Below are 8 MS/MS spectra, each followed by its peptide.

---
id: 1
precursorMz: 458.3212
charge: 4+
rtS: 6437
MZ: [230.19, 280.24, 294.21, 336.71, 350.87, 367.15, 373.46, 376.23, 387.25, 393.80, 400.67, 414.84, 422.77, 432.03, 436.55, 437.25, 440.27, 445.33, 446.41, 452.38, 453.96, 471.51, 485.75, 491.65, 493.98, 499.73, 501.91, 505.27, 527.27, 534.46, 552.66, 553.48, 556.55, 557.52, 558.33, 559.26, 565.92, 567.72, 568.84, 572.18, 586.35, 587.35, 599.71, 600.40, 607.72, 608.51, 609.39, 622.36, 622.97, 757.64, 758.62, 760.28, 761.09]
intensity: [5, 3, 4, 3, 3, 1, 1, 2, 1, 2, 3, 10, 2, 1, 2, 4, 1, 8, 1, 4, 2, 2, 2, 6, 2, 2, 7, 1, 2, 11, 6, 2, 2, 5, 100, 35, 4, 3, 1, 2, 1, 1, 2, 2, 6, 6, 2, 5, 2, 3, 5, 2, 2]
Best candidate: [+229.1629]-K[+229.1629]LQIGVK[+229.1629]K[+229.1629] (0.99)
Elemental formula: C74[13C]16H160N16[15N]4O18
Precursor mass error: -4.4 ppm
Neutral mass: 1829.256 Da
Peak annotations:
  376.23 y1
  414.84 b3++
  445.33 y4++
  501.91 y5++
  565.92 y6++

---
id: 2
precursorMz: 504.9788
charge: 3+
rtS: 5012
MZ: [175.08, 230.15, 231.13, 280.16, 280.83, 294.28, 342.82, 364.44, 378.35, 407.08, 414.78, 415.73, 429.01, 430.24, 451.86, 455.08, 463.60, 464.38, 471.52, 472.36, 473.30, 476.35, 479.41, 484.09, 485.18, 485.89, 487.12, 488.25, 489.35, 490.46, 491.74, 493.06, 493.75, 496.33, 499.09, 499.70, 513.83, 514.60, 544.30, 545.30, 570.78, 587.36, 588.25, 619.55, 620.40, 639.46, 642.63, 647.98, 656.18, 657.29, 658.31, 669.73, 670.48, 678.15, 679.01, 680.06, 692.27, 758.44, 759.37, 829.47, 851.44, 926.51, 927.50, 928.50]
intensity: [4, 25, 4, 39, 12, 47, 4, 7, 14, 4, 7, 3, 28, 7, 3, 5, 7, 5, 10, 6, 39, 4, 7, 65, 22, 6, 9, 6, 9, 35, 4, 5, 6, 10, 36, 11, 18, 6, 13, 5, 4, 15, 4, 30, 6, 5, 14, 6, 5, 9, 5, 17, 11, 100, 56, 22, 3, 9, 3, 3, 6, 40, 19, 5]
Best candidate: [+229.1629]-K[+229.1629]PATLGPNTR (0.99)
Elemental formula: C61[13C]8H119N17[15N]2O18
Precursor mass error: -2.9 ppm
From protein: glucuronosyltransferase (Ugt2a3, A6KU29)
Protein positions: 350-359
Neutral mass: 1511.915 Da
Peak annotations:
  175.08 y1
  294.28 b1++
  378.35 b3++
  429.01 b4++
  487.12 y4
  499.09 precursor-H2O+++
  513.83 b6++
  544.30 y5
  545.30 y5 isotope
  587.36 b1
  588.25 b1 isotope
  619.55 b8++
  657.29 y6
  669.73 b9++
  758.44 y7
  759.37 y7 isotope
  829.47 y8
  926.51 y9
  927.50 y9 isotope

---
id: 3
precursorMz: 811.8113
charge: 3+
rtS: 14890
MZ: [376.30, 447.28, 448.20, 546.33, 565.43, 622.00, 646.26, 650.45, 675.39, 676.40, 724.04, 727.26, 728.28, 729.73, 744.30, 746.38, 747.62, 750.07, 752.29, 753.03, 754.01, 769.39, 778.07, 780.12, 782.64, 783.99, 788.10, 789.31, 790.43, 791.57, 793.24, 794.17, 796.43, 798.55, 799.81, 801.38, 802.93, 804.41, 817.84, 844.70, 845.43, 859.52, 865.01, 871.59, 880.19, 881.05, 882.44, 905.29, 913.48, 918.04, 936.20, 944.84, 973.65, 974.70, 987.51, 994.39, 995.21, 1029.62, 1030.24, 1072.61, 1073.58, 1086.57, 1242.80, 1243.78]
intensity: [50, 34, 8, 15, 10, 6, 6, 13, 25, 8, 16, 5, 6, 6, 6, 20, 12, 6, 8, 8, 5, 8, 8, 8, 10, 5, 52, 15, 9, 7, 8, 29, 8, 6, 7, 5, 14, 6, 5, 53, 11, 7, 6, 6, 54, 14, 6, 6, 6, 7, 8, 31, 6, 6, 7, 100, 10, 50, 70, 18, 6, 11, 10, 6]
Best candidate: [+229.1629]-LANFGGLAVGLGFGALAEVAK[+229.1629] (0.99)
Elemental formula: C108[13C]8H187N25[15N]2O29
Precursor mass error: -3.1 ppm
From protein: Atypical kinase COQ8A, mitochondrial (Coq8a, Q5BJQ0)
Protein positions: 215-235
Neutral mass: 2432.412 Da
Peak annotations:
  376.30 y1
  447.28 y2
  448.20 y2 isotope
  546.33 y3
  565.43 b10++
  622.00 b11++
  650.45 b12++
  675.39 y4 or b4
  724.04 b13++
  746.38 y5
  788.10 b15++
  844.70 b16++
  859.52 y6
  880.19 y17++ or b17++
  913.48 y7-NH3
  944.84 b18++
  973.65 b8
  987.51 y8
  994.39 b19++
  1029.62 b20++
  1072.61 b9
  1073.58 b9 isotope
  1242.80 b11
  1243.78 b11 isotope

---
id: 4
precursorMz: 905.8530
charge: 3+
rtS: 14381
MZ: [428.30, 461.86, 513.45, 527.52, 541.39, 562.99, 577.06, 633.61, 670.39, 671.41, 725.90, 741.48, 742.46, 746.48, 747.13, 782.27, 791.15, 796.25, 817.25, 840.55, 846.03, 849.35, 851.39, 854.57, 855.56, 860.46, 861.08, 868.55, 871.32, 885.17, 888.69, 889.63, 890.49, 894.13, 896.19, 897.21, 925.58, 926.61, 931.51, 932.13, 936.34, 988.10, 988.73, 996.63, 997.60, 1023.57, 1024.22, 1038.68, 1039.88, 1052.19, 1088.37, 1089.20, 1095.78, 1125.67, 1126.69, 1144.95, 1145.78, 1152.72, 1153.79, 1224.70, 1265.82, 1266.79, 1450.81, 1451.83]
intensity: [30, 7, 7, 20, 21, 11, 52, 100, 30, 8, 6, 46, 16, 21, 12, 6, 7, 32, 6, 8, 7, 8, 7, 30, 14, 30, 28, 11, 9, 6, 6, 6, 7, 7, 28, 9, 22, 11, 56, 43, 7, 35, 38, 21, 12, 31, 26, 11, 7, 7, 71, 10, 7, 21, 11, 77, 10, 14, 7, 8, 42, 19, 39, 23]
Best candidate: [+229.1629]-TK[+229.1629]FSMVLPEVEAALAEIPGVR (0.99)
Elemental formula: C118[13C]8H209N27[15N]2O34S
Precursor mass error: -2.8 ppm
Neutral mass: 2714.537 Da
Peak annotations:
  428.30 y4
  461.86 b4++
  527.52 b5++
  541.39 y5
  577.06 b6++
  633.61 b7++
  670.39 y6
  671.41 y6 isotope
  725.90 y14++
  741.48 y7
  742.46 y7 isotope
  746.48 b9++
  796.25 b10++
  854.57 y8
  855.56 y8 isotope
  860.46 b11++
  888.69 y17-H2O++
  896.19 b12++
  925.58 y9
  926.61 y9 isotope
  931.51 b13++
  988.10 b14++
  996.63 y10
  997.60 y10 isotope
  1023.57 b15++
  1088.37 b16++
  1125.67 y11
  1126.69 y11 isotope
  1144.95 b17++
  1152.72 b6
  1153.79 b6 isotope
  1224.70 y12
  1265.82 b7
  1266.79 b7 isotope
  1450.81 y14
  1451.83 y14 isotope

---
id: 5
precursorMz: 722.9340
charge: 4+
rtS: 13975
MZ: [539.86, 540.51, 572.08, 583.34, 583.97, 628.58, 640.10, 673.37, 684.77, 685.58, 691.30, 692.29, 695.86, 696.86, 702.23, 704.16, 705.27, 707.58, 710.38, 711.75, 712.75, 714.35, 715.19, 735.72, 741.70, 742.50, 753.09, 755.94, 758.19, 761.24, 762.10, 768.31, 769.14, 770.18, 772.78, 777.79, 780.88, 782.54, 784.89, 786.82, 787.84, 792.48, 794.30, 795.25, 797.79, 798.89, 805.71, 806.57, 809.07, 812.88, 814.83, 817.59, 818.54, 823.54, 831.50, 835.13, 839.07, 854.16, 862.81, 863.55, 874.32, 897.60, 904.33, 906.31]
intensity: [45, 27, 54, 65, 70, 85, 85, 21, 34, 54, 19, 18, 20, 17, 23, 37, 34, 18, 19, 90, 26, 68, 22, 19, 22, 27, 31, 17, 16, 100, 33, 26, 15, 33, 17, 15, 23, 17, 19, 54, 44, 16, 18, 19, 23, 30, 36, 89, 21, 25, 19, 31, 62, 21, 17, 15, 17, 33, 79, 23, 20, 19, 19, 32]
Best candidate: [+229.1629]-FLSHSLVELLNQISPTFK[+229.1629]K[+229.1629] (0.99)
Elemental formula: C127[13C]12H225N28[15N]3O34
Precursor mass error: -2.6 ppm
Neutral mass: 2887.707 Da
Peak annotations:
  628.58 b9++
  684.77 b10++
  714.35 b4
  715.19 b4 isotope
  761.24 y9++
  817.59 y10++
  862.81 b13++
  874.32 y11++
  906.31 b14++

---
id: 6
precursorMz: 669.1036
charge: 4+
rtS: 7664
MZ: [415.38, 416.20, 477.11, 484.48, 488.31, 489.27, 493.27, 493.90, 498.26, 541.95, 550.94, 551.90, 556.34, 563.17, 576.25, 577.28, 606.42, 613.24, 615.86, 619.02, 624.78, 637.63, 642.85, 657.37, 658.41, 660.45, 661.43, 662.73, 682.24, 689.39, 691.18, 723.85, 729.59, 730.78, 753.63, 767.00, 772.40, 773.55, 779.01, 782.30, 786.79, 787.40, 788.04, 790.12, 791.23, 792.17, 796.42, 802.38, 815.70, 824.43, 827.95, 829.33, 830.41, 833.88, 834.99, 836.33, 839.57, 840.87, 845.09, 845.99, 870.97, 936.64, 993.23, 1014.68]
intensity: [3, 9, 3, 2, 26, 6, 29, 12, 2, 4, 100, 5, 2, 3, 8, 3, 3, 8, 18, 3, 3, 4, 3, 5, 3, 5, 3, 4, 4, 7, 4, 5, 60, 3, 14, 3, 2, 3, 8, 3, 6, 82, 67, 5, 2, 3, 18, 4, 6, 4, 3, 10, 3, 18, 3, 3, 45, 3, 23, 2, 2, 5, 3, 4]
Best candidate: [+229.1629]-ADC[+57.0215]IINANK[+229.1629]DDRPEDLSLR (0.99)
Elemental formula: C106[13C]8H191N31[15N]2O38S
Precursor mass error: -3.9 ppm
From protein: Afamin (Afm, P36953)
Protein positions: 311-329
Neutral mass: 2672.385 Da
Peak annotations:
  416.20 b2
  488.31 y4
  489.27 y4 isotope
  493.27 y8++
  550.94 y9++
  576.25 b3
  577.28 b3 isotope
  615.86 b12+++
  689.39 b4
  729.59 b15+++ or b9++
  753.63 y17+++
  787.40 b10++ or y11++
  796.42 b17+++
  802.38 b5
  829.33 y7
  830.41 y7 isotope
  833.88 b18+++
  845.09 b11++

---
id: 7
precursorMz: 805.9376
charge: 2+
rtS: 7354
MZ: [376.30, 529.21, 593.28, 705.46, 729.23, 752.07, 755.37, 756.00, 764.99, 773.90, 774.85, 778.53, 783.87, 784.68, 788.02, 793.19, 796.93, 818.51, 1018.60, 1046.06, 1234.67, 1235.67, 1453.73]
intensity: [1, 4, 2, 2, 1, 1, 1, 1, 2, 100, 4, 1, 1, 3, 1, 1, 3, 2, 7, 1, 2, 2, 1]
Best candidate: [+229.1629]-M[+15.9949]TDAELSIEK[+229.1629] (0.90)
Elemental formula: C63[13C]8H121N13[15N]2O24S
Precursor mass error: -2.0 ppm
From protein: 17-beta-hydroxysteroid dehydrogenase type 6 (ENSRNOG00000067654, A0A8I5ZNX6)
Protein positions: 241-250
Neutral mass: 1609.861 Da
Peak annotations:
  376.30 y1
  593.28 b3
  705.46 y4
  796.93 precursor-H2O++
  1018.60 y7

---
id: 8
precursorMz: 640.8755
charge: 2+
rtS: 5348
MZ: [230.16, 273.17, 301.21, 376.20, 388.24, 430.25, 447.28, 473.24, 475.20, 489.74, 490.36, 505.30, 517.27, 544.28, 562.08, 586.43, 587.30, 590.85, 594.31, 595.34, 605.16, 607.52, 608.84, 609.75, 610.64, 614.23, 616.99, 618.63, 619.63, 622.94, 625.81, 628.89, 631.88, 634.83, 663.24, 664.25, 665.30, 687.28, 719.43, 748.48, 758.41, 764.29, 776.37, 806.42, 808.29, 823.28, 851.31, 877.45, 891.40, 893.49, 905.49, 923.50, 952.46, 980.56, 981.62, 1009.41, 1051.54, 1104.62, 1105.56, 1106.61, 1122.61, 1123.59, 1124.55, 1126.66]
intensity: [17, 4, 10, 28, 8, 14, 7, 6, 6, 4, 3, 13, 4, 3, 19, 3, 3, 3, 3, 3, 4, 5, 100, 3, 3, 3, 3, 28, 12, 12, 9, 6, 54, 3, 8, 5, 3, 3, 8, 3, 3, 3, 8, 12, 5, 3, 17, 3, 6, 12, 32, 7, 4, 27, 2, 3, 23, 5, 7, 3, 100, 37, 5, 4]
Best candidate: [+229.1629]-SSTGTLEK[+229.1629] (0.98)
Elemental formula: C49[13C]8H99N11[15N]2O19
Precursor mass error: -1.9 ppm
From protein: Glypican-1 (Gpc1, P35053)
Protein positions: 370-377
Neutral mass: 1279.736 Da
Peak annotations:
  376.20 y1 or a2
  430.25 y6-H2O++
  505.30 y2 or b3
  544.28 b4-H2O
  562.08 b4
  618.63 y3
  619.63 y3 isotope
  631.88 precursor-H2O++
  663.24 b5
  664.25 b5 isotope
  719.43 y4
  776.37 y5 or b6
  905.49 b7

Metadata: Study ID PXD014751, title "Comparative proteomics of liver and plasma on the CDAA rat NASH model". The origin of the sample is Rattus norvegicus. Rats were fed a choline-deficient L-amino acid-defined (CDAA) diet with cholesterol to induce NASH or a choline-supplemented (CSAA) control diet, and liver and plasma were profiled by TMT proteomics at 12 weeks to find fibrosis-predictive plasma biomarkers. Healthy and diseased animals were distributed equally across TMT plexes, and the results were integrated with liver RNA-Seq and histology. Sample details: strain: Han Wistar (RjHan:WI); time: 12 weeks on diet; diet: CDAA and CSAA animals mixed in one TMT plex. The digesting enzyme was trypsin. Precursors were fragmented using CID; instrument: Orbitrap Fusion Lumos. Fragments were measured at unit resolution, so match them within 0.5 m/z.